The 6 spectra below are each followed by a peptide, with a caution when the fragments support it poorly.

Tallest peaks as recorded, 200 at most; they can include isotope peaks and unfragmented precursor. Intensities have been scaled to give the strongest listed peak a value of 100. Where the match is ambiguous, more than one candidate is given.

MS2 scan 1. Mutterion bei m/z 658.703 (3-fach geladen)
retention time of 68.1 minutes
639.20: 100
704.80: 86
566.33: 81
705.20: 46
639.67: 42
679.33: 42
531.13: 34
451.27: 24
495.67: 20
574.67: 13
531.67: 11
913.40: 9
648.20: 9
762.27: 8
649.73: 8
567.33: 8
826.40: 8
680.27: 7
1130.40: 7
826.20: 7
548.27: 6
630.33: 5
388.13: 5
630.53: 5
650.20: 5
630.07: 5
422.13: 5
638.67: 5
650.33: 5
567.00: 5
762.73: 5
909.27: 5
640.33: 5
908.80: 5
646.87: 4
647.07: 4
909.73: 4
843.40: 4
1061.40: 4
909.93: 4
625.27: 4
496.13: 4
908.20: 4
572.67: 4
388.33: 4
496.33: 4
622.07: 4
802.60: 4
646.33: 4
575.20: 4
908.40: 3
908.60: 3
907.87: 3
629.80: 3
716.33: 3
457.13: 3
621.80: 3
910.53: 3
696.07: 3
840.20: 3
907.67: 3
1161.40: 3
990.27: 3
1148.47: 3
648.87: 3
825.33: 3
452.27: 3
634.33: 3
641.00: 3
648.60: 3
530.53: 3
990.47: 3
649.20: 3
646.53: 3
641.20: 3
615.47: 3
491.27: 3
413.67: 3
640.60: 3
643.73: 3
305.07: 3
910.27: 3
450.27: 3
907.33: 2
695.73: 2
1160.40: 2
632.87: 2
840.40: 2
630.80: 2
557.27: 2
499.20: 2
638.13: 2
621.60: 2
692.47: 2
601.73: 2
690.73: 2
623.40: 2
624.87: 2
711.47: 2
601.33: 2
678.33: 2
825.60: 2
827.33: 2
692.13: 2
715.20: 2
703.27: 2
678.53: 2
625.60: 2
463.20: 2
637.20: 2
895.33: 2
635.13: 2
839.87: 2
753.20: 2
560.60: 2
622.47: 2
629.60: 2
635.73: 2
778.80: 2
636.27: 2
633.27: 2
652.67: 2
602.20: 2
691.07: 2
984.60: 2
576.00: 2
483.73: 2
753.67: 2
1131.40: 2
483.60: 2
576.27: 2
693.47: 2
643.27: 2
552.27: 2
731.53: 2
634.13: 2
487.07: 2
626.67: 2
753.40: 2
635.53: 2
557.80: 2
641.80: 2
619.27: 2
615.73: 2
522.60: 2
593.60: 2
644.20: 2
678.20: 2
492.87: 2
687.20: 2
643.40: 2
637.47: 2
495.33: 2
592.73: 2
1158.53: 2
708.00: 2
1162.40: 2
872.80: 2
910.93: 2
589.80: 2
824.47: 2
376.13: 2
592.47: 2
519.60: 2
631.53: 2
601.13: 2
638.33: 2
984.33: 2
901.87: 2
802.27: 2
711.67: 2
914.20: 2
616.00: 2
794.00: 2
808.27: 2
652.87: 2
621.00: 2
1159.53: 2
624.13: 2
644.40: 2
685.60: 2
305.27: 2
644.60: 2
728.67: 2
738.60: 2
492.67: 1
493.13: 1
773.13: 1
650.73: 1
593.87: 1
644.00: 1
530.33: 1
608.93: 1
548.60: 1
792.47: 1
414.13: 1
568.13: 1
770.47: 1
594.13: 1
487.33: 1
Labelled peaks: {"451.27": "y_1", "452.27": "y_1 M+1", "495.67": "b_6²⁺", "531.13": "b_7²⁺", "566.33": "y_2 or y_7²⁺", "574.67": "b_8²⁺", "601.33": "b_3", "639.20": "b_9-H2O²⁺", "648.20": "b_9²⁺", "679.33": "y_3", "680.27": "y_3 M+1", "704.80": "b_10²⁺", "762.27": "b_11²⁺", "843.40": "b_5", "913.40": "y_5", "990.47": "b_6", "1061.40": "b_7", "1148.47": "b_8"}
Interpretation: (tmtpro)-S(-h2o)LNNQFASFIDK(tmtpro)
Reliability: 0.85
Elemental formula: C78[13C]14H142N18[15N]4O25
Species: Homo sapiens
Measured neutral mass: 1973.087 Da

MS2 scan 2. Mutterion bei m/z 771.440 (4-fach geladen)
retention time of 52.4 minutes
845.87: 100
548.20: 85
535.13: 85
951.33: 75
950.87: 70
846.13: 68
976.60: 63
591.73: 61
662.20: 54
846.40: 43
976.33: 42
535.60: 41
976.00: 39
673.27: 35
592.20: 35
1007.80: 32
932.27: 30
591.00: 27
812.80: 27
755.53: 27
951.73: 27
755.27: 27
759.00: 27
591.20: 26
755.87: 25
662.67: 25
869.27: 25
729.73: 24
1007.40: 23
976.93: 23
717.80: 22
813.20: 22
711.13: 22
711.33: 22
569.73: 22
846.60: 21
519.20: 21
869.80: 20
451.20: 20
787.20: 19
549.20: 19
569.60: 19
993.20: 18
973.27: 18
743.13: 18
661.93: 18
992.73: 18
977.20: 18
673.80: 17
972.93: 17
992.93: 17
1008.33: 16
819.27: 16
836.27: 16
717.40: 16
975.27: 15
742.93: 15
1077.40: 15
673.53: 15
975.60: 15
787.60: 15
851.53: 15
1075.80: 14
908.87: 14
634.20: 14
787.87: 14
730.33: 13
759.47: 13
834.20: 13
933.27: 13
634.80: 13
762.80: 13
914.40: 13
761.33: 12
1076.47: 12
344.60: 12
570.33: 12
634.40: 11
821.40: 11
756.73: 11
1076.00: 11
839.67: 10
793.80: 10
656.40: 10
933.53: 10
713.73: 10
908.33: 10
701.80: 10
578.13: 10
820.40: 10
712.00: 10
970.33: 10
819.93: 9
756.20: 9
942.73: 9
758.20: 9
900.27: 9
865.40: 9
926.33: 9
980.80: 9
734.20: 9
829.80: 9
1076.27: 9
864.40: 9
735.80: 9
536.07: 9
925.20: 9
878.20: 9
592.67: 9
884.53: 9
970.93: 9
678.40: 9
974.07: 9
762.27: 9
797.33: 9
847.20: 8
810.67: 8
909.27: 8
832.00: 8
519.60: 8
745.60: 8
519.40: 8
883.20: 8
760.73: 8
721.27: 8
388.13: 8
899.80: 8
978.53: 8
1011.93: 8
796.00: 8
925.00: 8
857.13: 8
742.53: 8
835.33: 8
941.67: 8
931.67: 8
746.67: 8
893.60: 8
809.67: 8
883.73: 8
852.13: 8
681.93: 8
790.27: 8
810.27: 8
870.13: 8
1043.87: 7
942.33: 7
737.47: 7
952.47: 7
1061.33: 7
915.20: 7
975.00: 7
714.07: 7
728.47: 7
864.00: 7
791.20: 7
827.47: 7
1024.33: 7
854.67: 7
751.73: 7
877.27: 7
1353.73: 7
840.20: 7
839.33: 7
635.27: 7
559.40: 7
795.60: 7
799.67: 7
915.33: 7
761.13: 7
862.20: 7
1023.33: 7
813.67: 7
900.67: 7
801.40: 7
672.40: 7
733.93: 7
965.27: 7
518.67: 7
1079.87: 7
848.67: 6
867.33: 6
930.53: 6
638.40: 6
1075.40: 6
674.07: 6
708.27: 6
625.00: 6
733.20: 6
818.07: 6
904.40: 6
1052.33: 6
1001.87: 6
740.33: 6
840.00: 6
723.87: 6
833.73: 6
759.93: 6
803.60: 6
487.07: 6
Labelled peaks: {"451.20": "y_1", "535.13": "b_7²⁺", "548.20": "y_2", "549.20": "y_2 M+1", "591.20": "b_3", "591.73": "b_8²⁺", "673.27": "b_9²⁺", "729.73": "b_10²⁺", "819.27": "b_5", "845.87": "b_16³⁺", "908.33": "b_12²⁺", "914.40": "b_6-H2O", "932.27": "b_6", "933.27": "b_6 M+1", "951.33": "y_10²⁺", "972.93": "b_13²⁺", "1007.80": "y_11²⁺", "1076.00": "y_12²⁺"}
Interpretation: (tmtpro)-TGQPMIHIYLDK(glut)ETGK(tmtpro)PK(tmtpro)
Reliability: 0.90
Elemental formula: C121[13C]21H231N27[15N]6O39S
Species: Homo sapiens
Measured neutral mass: 3081.731 Da

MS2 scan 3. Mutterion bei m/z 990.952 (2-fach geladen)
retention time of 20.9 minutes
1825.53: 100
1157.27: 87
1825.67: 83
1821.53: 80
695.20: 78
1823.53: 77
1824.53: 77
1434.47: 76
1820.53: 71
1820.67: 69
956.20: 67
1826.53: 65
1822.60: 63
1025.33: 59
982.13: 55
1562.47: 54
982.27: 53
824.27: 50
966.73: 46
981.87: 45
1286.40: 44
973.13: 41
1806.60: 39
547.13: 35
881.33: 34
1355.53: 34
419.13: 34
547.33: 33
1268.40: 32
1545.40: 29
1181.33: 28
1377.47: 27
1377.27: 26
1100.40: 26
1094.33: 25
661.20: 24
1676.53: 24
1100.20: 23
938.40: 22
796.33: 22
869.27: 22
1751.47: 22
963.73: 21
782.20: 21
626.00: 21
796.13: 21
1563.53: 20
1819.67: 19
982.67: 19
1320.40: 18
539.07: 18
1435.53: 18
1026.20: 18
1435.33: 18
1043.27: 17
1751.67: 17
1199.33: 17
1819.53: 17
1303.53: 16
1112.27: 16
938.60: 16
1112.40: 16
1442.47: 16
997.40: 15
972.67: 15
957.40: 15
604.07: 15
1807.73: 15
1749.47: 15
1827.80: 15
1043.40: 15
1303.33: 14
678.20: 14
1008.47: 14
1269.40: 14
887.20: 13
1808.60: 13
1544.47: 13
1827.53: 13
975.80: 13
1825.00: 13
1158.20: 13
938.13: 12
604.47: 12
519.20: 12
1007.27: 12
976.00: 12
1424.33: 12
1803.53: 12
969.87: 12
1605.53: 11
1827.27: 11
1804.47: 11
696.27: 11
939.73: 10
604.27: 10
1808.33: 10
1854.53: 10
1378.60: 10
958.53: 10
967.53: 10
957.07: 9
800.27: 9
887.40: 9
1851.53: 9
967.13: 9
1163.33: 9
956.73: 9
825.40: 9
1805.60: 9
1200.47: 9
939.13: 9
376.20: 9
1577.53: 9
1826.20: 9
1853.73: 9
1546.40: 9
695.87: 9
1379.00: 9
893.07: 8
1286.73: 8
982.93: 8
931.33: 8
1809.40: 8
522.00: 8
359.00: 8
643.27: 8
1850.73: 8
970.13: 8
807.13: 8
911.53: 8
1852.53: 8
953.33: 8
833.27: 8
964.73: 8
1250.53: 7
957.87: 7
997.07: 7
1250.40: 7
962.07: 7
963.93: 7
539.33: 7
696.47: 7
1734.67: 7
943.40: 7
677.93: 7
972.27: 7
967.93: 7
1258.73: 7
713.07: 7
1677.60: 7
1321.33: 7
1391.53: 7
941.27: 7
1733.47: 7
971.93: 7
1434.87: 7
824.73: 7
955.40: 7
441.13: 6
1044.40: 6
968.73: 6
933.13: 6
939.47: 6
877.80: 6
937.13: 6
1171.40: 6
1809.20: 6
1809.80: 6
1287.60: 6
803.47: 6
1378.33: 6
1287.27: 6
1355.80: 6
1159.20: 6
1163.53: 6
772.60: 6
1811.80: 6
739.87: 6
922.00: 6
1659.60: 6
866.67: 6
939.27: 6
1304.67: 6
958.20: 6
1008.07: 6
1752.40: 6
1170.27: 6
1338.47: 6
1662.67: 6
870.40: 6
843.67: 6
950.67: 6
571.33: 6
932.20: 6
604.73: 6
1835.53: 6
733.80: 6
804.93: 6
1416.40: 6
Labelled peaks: {"359.00": "y_4-NH3", "419.13": "b_1", "519.20": "a_2", "539.07": "y_5", "547.13": "b_2", "604.07": "b_3", "626.00": "y_6", "643.27": "b_4-H2O", "661.20": "b_4", "713.07": "y_7", "782.20": "y_8", "796.33": "a_5", "824.27": "b_5", "869.27": "y_9", "870.40": "y_9 M+1", "881.33": "b_6", "938.40": "b_7", "956.20": "y_10", "982.13": "p-H2O²⁺", "997.40": "a_8", "1007.27": "b_8-H2O", "1025.33": "b_8", "1026.20": "b_8 M+1", "1043.27": "y_11", "1094.33": "b_9-H2O", "1100.40": "y_12", "1112.40": "b_9", "1157.27": "y_13", "1158.20": "y_13 M+1", "1171.40": "a_10", "1181.33": "b_10-H2O", "1199.33": "b_10", "1200.47": "b_10 M+1", "1250.40": "b_11-H2O", "1268.40": "b_11", "1269.40": "b_11 M+1", "1303.33": "y_14-NH3", "1320.40": "y_14", "1321.33": "y_14 M+1", "1338.47": "b_12-NH3", "1355.53": "b_12", "1377.47": "y_15", "1378.33": "y_15 M+1", "1416.40": "y_16-H2O", "1434.47": "y_16", "1442.47": "b_13", "1544.47": "y_17-H2O", "1562.47": "y_17", "1563.53": "y_17 M+1", "1605.53": "b_14", "1662.67": "b_15", "1806.60": "b_17", "1807.73": "b_17 M+1"}
Interpretation: (tmtpro)-NQGGYGGSSSS(-h2o)SSYGSGR
Reliability: 0.40
Other candidates: (tmtpro)-NQGGYGGSSSSS(-h2o)SYGSGR - 0.25; (tmtpro)-NQGGYGGSSS(-h2o)SSSYGSGR - 0.10; (tmtpro)-NQGGYGGSSSSSS(-h2o)YGSGR - 0.05
The peaks do not settle the modification site.
Measured neutral mass: 1979.889 Da

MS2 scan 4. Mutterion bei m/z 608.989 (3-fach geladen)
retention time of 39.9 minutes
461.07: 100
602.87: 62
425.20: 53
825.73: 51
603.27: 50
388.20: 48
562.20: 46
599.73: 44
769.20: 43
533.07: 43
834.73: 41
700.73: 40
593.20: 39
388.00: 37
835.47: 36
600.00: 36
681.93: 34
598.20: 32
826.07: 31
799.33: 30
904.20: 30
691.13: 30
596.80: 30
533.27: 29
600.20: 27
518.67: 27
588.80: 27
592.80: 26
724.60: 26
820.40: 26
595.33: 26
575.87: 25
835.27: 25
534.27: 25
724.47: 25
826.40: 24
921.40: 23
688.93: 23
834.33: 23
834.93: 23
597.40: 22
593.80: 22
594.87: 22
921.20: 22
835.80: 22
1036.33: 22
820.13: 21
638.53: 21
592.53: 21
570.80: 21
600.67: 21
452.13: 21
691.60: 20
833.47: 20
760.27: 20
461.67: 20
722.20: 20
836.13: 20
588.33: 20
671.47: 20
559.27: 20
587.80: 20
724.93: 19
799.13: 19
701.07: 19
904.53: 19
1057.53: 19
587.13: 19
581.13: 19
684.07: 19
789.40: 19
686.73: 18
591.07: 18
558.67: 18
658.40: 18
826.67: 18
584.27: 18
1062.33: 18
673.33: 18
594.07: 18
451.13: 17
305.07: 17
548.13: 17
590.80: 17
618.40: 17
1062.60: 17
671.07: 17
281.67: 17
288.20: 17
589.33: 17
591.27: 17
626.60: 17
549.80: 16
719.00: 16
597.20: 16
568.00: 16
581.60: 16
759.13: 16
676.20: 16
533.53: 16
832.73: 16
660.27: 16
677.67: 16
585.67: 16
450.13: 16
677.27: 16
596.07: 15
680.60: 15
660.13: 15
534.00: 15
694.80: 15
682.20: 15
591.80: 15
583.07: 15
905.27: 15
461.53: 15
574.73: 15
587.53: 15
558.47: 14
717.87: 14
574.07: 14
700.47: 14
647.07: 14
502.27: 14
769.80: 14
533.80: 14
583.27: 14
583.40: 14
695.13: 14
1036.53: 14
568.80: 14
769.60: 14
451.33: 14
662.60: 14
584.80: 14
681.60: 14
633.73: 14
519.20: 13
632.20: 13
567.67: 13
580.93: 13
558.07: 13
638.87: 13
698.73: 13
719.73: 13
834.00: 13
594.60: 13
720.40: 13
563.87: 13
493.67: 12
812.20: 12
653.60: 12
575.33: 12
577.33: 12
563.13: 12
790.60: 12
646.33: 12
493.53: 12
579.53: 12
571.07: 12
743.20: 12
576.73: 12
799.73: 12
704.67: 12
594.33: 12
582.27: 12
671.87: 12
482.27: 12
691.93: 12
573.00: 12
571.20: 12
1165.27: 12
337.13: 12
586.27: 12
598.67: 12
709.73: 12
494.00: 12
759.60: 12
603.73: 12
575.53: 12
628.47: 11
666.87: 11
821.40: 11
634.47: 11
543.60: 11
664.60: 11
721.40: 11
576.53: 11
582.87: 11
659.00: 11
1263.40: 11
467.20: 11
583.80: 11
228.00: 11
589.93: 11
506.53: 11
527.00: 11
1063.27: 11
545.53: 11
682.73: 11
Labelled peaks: {"288.20": "y_2", "425.20": "y_3", "461.07": "y_7²⁺", "562.20": "y_4", "563.13": "y_4 M+1", "583.27": "y_9²⁺", "602.87": "p-H2O³⁺", "632.20": "b_7²⁺ or a_2", "660.27": "b_2", "691.13": "y_5", "700.73": "b_8²⁺", "769.20": "b_9²⁺", "789.40": "b_3", "825.73": "b_10²⁺", "904.20": "b_4", "921.40": "y_7", "1036.33": "y_8", "1263.40": "b_7"}
Interpretation: (tmtpro)-IK(glut)EDTEEHHLR
Reliability: 0.90
Elemental formula: C72[13C]7H126N20[15N]2O27
Measured neutral mass: 1823.945 Da
Specificity: one end was not made by the enzyme

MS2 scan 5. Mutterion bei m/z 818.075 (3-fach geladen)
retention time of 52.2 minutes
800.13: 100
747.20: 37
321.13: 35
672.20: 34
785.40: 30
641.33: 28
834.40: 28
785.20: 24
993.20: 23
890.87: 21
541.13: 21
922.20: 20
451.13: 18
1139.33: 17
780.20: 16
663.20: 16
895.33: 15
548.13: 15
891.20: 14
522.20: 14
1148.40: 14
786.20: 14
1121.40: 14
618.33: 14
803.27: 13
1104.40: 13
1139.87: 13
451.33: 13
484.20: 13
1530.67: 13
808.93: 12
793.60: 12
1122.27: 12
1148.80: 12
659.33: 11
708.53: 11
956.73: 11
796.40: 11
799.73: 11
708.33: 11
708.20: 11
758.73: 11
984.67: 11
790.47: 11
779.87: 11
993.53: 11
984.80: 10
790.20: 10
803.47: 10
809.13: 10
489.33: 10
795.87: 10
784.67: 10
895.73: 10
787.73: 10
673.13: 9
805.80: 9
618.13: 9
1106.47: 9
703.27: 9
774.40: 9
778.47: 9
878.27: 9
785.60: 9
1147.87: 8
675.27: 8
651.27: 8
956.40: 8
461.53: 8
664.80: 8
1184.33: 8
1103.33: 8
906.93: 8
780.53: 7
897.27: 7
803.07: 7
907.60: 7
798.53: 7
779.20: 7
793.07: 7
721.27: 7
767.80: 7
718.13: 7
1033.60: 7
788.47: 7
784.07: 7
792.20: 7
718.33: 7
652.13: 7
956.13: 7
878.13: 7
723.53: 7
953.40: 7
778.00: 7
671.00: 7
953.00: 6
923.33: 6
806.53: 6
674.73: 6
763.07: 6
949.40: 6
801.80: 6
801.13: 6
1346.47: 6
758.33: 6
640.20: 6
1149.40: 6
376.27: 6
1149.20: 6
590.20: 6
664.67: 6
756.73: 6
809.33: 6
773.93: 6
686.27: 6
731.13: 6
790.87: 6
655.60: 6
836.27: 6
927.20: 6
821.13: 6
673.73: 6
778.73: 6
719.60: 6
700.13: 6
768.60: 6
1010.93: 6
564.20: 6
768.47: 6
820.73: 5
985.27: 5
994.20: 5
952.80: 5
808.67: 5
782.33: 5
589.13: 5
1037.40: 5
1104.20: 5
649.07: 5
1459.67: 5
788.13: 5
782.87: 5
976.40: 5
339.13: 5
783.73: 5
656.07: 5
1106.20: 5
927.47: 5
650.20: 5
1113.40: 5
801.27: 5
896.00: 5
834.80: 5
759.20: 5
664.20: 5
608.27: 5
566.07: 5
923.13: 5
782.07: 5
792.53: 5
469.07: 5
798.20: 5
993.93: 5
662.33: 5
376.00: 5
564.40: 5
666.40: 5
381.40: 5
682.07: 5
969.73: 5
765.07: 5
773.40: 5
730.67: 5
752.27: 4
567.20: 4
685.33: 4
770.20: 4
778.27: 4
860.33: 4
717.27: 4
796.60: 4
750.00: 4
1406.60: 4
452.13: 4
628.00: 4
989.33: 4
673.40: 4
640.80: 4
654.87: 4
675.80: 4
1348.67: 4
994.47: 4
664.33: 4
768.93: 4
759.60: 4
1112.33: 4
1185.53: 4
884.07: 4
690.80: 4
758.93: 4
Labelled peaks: {"484.20": "y_4", "541.13": "y_5", "548.13": "b_2", "663.20": "b_3", "664.20": "b_3 M+1", "672.20": "y_6", "673.13": "y_6 M+1", "675.27": "y_11²⁺", "785.40": "y_7", "787.73": "y_13²⁺", "803.27": "b_5-H2O", "834.40": "b_12²⁺", "878.27": "b_6", "890.87": "b_13²⁺", "895.33": "y_16²⁺", "922.20": "y_8", "923.13": "y_8 M+1", "956.40": "b_14²⁺", "984.80": "b_15²⁺", "1104.40": "b_8", "1106.47": "y_10", "1139.33": "b_18²⁺", "1346.47": "b_9", "1348.67": "y_11", "1530.67": "b_11"}
Interpretation: (tmtpro)-QDDGTGPEK(glut)IAHIMGPPDR
Reliability: 0.90
Elemental formula: C98[13C]7H167N27[15N]2O36S
Species: Homo sapiens
Measured neutral mass: 2451.203 Da

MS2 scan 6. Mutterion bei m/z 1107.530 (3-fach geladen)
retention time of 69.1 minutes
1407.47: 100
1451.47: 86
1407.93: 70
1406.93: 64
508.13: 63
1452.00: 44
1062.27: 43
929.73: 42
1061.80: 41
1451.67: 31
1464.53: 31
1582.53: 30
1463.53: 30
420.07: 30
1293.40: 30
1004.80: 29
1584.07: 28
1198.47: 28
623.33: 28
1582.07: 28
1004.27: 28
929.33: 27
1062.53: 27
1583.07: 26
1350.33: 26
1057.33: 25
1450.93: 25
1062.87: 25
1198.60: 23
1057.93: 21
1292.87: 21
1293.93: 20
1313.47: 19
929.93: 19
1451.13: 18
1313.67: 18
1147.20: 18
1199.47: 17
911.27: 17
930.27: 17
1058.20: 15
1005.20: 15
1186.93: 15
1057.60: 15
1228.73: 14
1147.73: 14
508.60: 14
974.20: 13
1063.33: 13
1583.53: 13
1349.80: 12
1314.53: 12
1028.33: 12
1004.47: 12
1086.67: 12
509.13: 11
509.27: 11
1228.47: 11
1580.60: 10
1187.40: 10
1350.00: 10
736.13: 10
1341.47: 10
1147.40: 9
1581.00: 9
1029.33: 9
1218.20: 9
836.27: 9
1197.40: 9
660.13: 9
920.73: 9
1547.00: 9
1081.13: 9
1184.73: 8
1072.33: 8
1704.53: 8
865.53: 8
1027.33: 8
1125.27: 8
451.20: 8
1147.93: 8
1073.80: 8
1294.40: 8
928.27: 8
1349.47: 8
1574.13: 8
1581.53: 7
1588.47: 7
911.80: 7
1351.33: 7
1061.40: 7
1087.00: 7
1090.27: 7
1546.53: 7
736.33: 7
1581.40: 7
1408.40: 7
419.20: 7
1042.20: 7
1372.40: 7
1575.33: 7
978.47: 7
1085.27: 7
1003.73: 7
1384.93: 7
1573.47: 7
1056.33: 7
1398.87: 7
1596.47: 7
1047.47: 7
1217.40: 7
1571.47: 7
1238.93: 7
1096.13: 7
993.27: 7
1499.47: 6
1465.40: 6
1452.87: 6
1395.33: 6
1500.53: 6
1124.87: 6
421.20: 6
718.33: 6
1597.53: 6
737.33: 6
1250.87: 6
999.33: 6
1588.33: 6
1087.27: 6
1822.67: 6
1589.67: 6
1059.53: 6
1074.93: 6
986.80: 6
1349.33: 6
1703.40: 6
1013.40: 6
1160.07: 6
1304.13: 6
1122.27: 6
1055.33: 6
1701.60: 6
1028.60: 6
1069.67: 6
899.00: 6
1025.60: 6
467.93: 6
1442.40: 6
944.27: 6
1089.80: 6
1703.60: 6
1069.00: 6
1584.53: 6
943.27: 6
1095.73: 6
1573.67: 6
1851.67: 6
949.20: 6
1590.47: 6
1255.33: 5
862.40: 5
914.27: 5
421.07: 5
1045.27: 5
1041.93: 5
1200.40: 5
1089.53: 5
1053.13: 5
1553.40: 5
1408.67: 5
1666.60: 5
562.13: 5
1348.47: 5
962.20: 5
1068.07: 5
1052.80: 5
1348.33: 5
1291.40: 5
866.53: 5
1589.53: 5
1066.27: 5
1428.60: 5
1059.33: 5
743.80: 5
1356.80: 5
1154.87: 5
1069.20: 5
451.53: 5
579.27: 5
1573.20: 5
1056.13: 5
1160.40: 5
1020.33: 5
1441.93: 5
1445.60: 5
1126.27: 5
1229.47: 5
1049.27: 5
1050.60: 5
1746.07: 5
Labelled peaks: {"420.07": "b_1", "421.07": "b_1 M+1", "451.20": "y_1", "508.13": "y_2", "623.33": "y_3", "736.13": "y_4", "865.53": "y_5", "866.53": "y_5 M+1", "911.27": "b_13²⁺", "929.73": "y_14²⁺", "943.27": "b_6", "1004.80": "b_15²⁺", "1028.33": "y_6", "1062.27": "b_16²⁺", "1072.33": "b_7", "1125.27": "y_17²⁺", "1147.20": "b_18²⁺", "1198.47": "y_8", "1228.73": "b_19²⁺", "1293.40": "b_20²⁺", "1313.47": "y_9", "1348.47": "b_9", "1349.80": "b_21²⁺", "1407.47": "b_22²⁺", "1428.60": "y_10", "1451.47": "y_23²⁺", "1463.53": "b_10", "1464.53": "b_10 M+1"}
Interpretation: (tmtpro)-N(deam)GYGFVEFEDSRDADDAVYELN(deam)GK(tmtpro)
Reliability: 0.65
Measured neutral mass: 3319.568 Da

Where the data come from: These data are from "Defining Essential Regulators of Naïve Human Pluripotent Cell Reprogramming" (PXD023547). The origin of the sample is Homo sapiens. Sample conditions: material: pluripotent stem cell chromatin; extract: anti-PCGF3+5 chromatin immunoprecipitation (RIME). Enzyme: trypsin. MS instrument: Orbitrap Fusion Lumos | fragmentation: CID. Fragment m/z values are accurate only to about 0.5.